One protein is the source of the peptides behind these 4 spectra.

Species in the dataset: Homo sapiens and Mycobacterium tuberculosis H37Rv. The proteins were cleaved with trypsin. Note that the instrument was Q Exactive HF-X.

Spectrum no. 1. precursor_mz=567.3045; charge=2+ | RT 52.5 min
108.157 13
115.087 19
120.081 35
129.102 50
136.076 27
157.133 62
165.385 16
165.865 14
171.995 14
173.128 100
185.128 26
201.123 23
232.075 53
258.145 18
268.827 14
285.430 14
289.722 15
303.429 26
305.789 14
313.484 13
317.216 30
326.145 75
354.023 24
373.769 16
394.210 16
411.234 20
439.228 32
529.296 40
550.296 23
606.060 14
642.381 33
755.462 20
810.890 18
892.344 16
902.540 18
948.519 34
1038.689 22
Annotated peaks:
317.22: y3
529.30: y5
642.38: y6
755.46: y7
902.54: y8
232.08: b2
129.10: y1-H2O
120.08: Imm-F
Proposed peptides:
  AC[Carbamidomethyl]FILPDLGK | 99%

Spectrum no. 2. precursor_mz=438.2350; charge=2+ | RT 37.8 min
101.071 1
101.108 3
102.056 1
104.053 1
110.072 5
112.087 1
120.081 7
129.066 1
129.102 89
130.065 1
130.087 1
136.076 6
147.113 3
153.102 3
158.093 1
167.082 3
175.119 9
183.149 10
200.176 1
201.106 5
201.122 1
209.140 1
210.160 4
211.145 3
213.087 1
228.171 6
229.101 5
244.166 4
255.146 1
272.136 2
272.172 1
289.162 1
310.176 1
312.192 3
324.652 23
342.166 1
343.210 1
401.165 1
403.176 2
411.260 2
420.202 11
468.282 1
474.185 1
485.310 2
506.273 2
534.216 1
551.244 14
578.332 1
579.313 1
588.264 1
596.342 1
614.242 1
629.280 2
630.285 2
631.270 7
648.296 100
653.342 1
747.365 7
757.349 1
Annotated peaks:
175.12: y1
289.16: y2
420.20: y3
551.24: y4
648.30: y5
324.65: y5(2+)
747.37: y6
228.17: b2
158.09: y1-NH3
272.14: y2-NH3
403.18: y3-NH3
534.22: y4-NH3
631.27: y5-NH3
210.16: b2-H2O
211.15: b2-NH3
101.11: a1
200.18: a2
201.11: internal-PM-CO
229.10: internal-PM
474.19: internal-PMMN
104.05: Imm-M
112.09: Imm-R-NH3
Proposed peptides:
  KVPMMNR | 99%

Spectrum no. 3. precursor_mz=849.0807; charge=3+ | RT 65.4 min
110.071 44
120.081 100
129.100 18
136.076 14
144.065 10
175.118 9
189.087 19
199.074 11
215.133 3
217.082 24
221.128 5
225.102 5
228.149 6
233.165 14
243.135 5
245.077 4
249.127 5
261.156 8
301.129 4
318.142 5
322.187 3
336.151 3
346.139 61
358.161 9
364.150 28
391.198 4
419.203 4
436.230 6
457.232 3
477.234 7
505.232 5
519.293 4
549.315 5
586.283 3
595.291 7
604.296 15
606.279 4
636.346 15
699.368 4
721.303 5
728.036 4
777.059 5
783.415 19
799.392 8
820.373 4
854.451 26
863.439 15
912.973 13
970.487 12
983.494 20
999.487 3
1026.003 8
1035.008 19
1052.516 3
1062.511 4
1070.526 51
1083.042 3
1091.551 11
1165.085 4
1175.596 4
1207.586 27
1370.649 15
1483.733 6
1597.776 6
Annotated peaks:
175.12: y1
322.19: y2
436.23: y3
549.32: y4
636.35: y5
783.42: y6
854.45: y7
983.49: y8
1070.53: y9
1207.59: y10
604.30: y10(2+)
1370.65: y11
1483.73: y12
1597.78: y13
799.39: y13(2+)
863.44: y14(2+)
912.97: y15(2+)
970.49: y16(2+)
1035.01: y17(2+)
1091.55: y18(2+)
728.04: y18(3+)
1165.09: y19(2+)
777.06: y19(3+)
217.08: b2
364.15: b3
477.23: b4
606.28: b5
721.30: b6
820.37: b7
1062.51: b9
1175.60: b10
419.20: y3-NH3
1052.52: y9-H2O
595.29: y10-H2O(2+)
1026.00: y17-H2O(2+)
1083.04: y18-NH3(2+)
199.07: b2-H2O
346.14: b3-H2O
189.09: a2
243.14: internal-LE
245.08: internal-ED
301.13: internal-YH
358.16: internal-LED
391.20: internal-NLY
457.23: internal-LEDV
505.23: internal-FLED
519.29: internal-KNLY
110.07: Imm-H
120.08: Imm-F
136.08: Imm-Y
Proposed peptides:
  DTFLEDVKNLYHSEAFSINFR | 99%

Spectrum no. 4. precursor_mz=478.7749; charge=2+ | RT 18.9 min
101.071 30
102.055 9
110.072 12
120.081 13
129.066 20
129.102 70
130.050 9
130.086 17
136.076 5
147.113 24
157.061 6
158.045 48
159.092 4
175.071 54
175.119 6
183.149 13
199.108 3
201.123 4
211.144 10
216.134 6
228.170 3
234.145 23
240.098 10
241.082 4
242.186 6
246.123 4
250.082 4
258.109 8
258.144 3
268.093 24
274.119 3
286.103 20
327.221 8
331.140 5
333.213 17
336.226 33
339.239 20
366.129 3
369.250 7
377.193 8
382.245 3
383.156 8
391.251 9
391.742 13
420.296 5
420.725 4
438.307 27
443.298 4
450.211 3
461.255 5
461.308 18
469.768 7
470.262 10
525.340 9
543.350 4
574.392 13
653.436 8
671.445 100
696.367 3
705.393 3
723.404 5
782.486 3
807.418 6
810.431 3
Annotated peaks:
147.11: y1
234.15: y2
333.21: y3
461.31: y4
574.39: y5
671.45: y6
336.23: y6(2+)
158.05: b1
286.10: b2
383.16: b3
723.40: b6
810.43: b7
129.10: y1-H2O
130.09: y1-NH3
216.13: y2-H2O
443.30: y4-H2O
653.44: y6-H2O
327.22: y6-H2O(2+)
391.25: y7-H2O(2+)
391.74: y7-NH3(2+)
268.09: b2-H2O
366.13: b3-NH3
705.39: b6-H2O
130.05: a1
258.11: a2
469.77: prec-H2O(2+)
470.26: prec-NH3(2+)
183.15: internal-PL-CO
211.14: internal-PL
228.17: internal-KV
242.19: internal-LK
339.24: internal-PLK
438.31: internal-PLKV
525.34: internal-PLKVS
101.07: Imm-Q
102.06: Imm-E
Proposed peptides:
  [Formyl]-EQPLKVSK | 85%

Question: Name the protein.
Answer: Alpha-1-antiproteinase (SERPINA1, P34955, Bos taurus).

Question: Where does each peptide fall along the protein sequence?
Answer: DTFLEDVKNLYHSEAFSINFR (150-170), KVPMMNR (239-245), ACFILPDLGK (272-281), EQPLKVSK (346-353).

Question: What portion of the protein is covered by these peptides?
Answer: covered=46; length=416 residues; coverage=11%